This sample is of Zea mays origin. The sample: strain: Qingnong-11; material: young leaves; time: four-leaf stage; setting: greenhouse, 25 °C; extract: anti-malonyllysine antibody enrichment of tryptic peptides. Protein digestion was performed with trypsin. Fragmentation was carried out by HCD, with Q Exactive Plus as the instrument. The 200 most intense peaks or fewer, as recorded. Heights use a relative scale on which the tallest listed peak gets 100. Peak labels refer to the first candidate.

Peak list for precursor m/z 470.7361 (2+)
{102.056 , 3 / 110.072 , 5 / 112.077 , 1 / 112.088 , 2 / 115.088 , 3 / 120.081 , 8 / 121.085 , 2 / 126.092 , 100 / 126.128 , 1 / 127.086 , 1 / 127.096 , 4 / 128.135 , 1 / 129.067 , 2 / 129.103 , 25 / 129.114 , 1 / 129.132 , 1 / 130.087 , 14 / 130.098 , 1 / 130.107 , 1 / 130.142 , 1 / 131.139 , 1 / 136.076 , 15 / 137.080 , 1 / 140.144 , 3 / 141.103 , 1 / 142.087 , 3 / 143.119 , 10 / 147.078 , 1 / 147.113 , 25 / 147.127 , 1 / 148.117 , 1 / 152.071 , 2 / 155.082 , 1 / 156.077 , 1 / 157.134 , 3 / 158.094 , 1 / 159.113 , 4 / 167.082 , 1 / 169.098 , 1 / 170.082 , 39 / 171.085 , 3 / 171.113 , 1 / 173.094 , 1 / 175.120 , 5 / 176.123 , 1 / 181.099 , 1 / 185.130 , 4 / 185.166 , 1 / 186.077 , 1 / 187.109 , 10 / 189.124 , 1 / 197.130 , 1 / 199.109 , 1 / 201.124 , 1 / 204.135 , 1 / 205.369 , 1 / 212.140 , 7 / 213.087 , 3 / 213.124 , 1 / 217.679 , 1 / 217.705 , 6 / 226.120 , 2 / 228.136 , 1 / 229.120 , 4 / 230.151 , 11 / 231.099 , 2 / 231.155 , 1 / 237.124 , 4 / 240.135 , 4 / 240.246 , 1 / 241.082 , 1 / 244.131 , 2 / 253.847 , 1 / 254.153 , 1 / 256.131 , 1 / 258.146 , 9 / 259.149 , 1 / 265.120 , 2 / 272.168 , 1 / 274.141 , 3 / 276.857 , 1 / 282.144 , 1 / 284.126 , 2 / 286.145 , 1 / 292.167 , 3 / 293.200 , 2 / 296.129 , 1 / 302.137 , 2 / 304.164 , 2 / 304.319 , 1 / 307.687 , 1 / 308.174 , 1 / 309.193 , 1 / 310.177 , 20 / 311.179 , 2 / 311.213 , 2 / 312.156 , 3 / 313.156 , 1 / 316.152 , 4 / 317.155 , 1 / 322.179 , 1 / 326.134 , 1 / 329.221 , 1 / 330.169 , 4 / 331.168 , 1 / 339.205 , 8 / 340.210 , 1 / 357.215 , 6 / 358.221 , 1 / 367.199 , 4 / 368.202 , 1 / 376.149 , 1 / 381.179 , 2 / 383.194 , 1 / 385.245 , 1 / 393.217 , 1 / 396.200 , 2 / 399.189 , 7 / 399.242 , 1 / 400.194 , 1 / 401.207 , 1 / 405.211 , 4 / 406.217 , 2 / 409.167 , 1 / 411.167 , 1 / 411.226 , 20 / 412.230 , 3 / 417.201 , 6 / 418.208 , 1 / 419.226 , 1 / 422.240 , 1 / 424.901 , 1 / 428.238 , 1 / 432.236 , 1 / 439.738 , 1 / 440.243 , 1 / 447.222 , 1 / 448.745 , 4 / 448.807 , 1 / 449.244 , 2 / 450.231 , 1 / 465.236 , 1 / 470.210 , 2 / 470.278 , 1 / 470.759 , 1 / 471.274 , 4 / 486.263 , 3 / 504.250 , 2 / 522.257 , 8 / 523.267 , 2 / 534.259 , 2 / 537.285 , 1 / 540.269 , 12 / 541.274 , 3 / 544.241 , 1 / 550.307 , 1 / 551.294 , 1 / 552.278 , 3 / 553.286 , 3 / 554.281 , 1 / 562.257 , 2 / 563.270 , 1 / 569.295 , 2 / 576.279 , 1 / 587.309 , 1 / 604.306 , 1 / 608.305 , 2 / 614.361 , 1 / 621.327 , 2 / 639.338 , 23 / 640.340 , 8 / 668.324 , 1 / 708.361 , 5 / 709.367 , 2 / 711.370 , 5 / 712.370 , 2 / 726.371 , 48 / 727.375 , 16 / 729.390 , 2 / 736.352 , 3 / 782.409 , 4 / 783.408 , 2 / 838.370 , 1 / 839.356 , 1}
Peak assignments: imm. E 102.056 | y1-H2O 129.103 | y1-NH3 130.087 | imm. Y 136.076 | imm. Y iso1 137.080 | y1 147.113 | y1 iso1 148.117 | a1 187.109 | a2 274.141 | b2-H2O 284.126 | y2-H2O 292.167 | b2 302.137 | y2 310.177 | y2 iso1 311.179 | VET-H2O internal 312.156 | VET-H2O internal iso1 313.156 | b5++ 316.152 | VET internal 330.169 | VET internal iso1 331.168 | b3-H2O 383.194 | y3-H2O 393.217 | b3 401.207 | y3 411.226 | y3 iso1 412.230 | SVET internal 417.201 | SVET internal iso1 418.208 | y4-H2O 522.257 | y4-H2O iso1 523.267 | y4 540.269 | y4 iso1 541.274 | y5-H2O 621.327 | y5 639.338 | y5 iso1 640.340 | y6-H2O 708.361 | y6-H2O iso1 709.367 | y6 726.371 | y6 iso1 727.375
Rank 1: K(+86.00)SVETYK [0.99]
Modified residues: malonylation on K1
Intensity explained: 41%
Bond coverage: 6 of 6
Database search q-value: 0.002
Order taken from the database: none